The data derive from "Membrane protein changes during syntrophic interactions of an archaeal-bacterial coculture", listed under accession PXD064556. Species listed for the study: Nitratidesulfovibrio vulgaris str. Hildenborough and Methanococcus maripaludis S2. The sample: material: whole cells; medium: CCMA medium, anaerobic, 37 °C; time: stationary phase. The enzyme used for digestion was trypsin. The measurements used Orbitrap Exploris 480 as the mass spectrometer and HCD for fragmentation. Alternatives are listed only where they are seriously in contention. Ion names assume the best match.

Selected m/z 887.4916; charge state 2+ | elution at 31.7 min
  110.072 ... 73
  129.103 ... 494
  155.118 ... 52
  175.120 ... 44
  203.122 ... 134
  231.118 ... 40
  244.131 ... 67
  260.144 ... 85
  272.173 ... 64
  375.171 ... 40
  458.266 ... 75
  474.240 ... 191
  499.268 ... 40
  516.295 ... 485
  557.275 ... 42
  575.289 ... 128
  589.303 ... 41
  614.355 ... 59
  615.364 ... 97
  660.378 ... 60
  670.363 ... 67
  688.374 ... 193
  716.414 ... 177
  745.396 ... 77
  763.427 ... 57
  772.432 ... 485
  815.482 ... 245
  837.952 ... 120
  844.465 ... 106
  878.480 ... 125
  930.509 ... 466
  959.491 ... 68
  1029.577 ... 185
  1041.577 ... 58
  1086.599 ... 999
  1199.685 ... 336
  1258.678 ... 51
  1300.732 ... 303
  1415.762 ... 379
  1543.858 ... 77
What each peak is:
y1+ 175.120
a2+ 203.122
b2+ 231.118
internal KD 244.131
internal MK 260.144
y2+ 272.173
internal MKD 375.171
internal KDTL 458.266
b4+ 474.240
y4-NH3+ 499.268
y4+ 516.295
b5-H2O+ 557.275
b5+ 575.289
y5+ 615.364
a6+ 660.378
b6-H2O+ 670.363
b6+ 688.374
y6+ 716.414
b7+ 745.396
y14-H2O++ 763.427
y14++ 772.432
y7+ 815.482
y15++ 837.952
b8+ 844.465
prec-H2O++ 878.480
y8+ 930.509
b9+ 959.491
y9+ 1029.577
y10+ 1086.599
y11+ 1199.685
b12+ 1258.678
y12+ 1300.732
y13+ 1415.762
y14+ 1543.858
What it could be:
1) VMKDTLGVDVTVPFPR | confident, 99%
Modifications: none; Share of listed intensity explained: 89%; Species: Nitratidesulfovibrio vulgaris; Precursor neutral mass: 1772.969 Da